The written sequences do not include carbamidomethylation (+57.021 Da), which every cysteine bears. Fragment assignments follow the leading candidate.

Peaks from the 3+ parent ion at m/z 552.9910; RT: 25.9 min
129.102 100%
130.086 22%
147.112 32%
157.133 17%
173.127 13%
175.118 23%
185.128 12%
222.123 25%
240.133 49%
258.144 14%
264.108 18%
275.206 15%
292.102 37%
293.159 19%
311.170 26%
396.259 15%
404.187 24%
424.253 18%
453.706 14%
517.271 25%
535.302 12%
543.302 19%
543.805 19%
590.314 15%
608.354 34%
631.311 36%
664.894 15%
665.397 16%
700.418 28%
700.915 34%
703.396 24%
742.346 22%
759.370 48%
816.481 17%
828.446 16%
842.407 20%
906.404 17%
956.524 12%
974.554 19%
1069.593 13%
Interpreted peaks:
- 129.102: y1-H2O
- 240.133: b2-H2O
- 608.354: y10++
- 700.915: y12++ isotope
- 147.112: y1
- 700.418: y12++
- 311.170: b3-H2O
- 130.086: y1-NH3
- 974.554: y8
- 543.805: y9-NH3++ isotope
- 543.302: y9-NH3++
- 424.253: b4-H2O
- 665.397: b6-H2O
- 664.894: y11++
- 275.206: y2
- 258.144: b2
Best candidate: EKAILQATLREEKK
How sure: 90%
Modified residues: none
Elemental formula: C72H129N21O23
Monoisotopic mass: 1655.9570 Da
Precursor mass error: -3.5 ppm
Intensity explained: 48%
Protein: Aminoacyl tRNA synthase complex-interacting multifunctional protein 1 (AIMP1, Q12904)
Stretches of unproven order: E1-K2, L5-Q6, A7-E12

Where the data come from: The sample under study is from Homo sapiens. The proteins were cleaved with trypsin. The fragments were produced by HCD.